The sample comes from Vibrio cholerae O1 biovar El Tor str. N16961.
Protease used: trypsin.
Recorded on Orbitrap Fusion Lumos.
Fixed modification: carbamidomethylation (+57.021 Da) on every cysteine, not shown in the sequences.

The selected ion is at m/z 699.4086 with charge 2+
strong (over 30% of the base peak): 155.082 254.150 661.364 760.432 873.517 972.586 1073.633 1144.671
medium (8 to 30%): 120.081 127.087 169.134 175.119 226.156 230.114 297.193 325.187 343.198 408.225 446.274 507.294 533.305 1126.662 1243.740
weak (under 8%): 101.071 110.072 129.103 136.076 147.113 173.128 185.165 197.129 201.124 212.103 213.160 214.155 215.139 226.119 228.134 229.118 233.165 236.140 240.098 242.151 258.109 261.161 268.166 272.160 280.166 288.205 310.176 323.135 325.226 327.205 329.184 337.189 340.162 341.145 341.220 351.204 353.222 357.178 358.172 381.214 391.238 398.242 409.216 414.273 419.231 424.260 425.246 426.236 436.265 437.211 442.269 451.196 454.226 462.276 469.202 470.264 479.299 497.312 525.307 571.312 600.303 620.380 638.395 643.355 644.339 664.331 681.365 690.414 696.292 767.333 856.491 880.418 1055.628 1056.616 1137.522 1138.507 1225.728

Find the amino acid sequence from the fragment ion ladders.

Since the precursor at m/z 699.4086 has charge 2+, its neutral mass is 1396.803 Da.

The y-ion series, read from the C-terminus, with a start of 19.018 (water plus a proton):
y1 175.119: +156.101 = R
y2 288.205: +113.086 = L/I
y4 446.274: +158.069 = a gap that may be A + S, or G + T (this step gives no order)
y5 533.305: +87.031 = S
y6 661.364: +128.059 = Q
y7 760.432: +99.068 = V
y8 873.517: +113.085 = L/I
y9 972.586: +99.069 = V
y10 1073.633: +101.047 = T
y11 1144.671: +71.038 = A
y12 1243.740: +99.069 = V
From the last y ion up to MH+: 154.07 = a gap that may be G + P (this step gives no order)

b series from the N-terminal end, starting value H+ (1.007):
b2 155.082: +154.075 = a gap that may be G + P (this step gives no order)
b3 254.150: +99.068 = V
b4 325.187: +71.037 = A
b5 426.236: +101.049 = T
b6 525.307: +99.071 = V

Result: (154.075 Da)VATVLVQS(158.069 Da)LR, incomplete where a mass is shown. L stands for leucine or isoleucine, which have the same mass.

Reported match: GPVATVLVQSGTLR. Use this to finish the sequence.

The gap of 154.075 is GP, calculated 154.074.
The gap of 158.069 is GT, calculated 158.069.
Calculated mass 1396.804 Da; observed 1396.803 Da.

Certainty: 99%
Annotation: 873.517 = y8; 1073.633 = y10; 760.432 = y7; 1144.671 = y11; 972.586 = y9; 155.082 = b2; 661.364 = y6; 254.150 = b3; 127.087 = a2; 507.294 = b6-H2O; 533.305 = y5; 325.187 = b4; 226.156 = a3; 169.134 = internal PV-CO; 175.119 = y1; 1243.740 = y12; 297.193 = a4; 408.225 = b5-H2O; 1126.662 = y11-H2O; 446.274 = y4; 426.236 = b5; 620.380 = b7-H2O; 213.160 = internal VL; 236.140 = b3-H2O; 268.166 = internal PVA; 185.165 = internal VL-CO; 525.307 = b6; 197.129 = internal PV; 398.242 = a5; 644.339 = y6-NH3; 497.312 = a6; 201.124 = internal TV; 856.491 = y8-NH3; 341.220 = internal LVQ; 1055.628 = y10-H2O; 1225.728 = y12-H2O; 173.128 = internal TV-CO; 643.355 = y6-H2O; 228.134 = internal VQ; 215.139 = internal TL; 101.071 = immonium Q; 272.160 = internal VAT; 288.205 = y2; 1056.616 = y10-NH3